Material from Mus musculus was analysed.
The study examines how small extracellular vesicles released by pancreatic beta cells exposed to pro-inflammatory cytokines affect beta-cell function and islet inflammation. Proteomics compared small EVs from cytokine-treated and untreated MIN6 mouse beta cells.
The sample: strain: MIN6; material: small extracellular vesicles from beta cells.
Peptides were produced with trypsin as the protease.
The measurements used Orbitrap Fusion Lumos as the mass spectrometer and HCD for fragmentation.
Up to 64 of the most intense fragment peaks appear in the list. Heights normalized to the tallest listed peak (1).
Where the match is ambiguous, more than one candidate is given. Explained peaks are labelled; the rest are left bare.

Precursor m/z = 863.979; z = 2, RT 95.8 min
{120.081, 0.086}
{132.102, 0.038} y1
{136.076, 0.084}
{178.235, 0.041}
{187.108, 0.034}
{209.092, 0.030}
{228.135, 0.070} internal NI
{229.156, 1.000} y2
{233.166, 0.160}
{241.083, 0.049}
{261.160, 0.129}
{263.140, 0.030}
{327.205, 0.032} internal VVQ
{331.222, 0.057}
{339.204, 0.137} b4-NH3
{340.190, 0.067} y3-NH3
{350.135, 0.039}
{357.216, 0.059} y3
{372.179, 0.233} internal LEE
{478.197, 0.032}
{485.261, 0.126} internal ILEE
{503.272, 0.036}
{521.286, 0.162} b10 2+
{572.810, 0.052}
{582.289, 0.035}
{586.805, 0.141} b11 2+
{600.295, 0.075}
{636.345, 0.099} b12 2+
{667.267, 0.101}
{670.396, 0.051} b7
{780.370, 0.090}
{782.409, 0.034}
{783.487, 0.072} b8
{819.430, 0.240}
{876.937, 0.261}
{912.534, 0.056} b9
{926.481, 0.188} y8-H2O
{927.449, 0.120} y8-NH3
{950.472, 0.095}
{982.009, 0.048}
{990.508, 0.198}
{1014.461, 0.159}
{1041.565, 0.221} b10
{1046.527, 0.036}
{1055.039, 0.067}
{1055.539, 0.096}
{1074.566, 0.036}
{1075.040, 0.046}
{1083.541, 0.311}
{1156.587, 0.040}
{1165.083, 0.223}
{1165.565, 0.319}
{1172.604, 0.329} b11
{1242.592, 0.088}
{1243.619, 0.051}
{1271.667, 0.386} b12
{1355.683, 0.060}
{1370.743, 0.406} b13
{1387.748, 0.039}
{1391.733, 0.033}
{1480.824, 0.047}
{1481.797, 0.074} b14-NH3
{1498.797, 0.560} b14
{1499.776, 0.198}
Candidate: KGGISNILEEMVVQPL
Assignment confidence: 0.99
Intensity explained: 54%; Backbone bonds with an ion: 9 of 15; Specificity: one end was not made by the enzyme; Order not shown by the fragments: K1-I7